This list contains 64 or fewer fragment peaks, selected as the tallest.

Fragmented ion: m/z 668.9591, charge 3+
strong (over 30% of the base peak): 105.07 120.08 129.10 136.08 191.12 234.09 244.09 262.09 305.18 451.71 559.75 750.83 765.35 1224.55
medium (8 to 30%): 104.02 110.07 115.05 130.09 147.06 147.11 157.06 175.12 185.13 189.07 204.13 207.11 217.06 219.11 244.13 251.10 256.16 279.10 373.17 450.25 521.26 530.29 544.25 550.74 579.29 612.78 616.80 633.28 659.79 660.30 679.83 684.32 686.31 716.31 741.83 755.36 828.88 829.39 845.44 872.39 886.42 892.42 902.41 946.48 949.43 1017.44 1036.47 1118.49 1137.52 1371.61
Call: SC(+71.04)SGVEFSTSGHAYTDTGK - 0.75 or something else - 0.25
Fragment annotation:
234.09,a(2)+
262.09,b(2)+
305.18,y(3)+
129.10,y(1)-H2O+
120.08,F immonium
750.83,y(14)++
1224.55,y(12)+
136.08,Y immonium
686.31,y(13)++
110.07,H immonium
204.13,y(2)+
829.39,y(16)++ isotope
755.36,y(7)+
684.32,y(6)+
872.39,y(17)++
1036.47,y(10)+
147.11,y(1)+
949.43,y(9)+
244.13,internal-SGV
1137.52,y(11)+
1371.61,y(13)+
612.78,y(12)++
373.17,internal-SGVE
741.83,y(14)-H2O++
521.26,y(5)+
892.42,y(8)+
828.88,y(16)++
130.09,y(1)-NH3+

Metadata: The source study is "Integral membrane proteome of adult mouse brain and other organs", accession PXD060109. The sample was sourced from Mus musculus. Experimental condition: genotype: wild type; material: intestine; extract: integral membrane fraction (carbonate-extracted); time: adult. Protease: trypsin.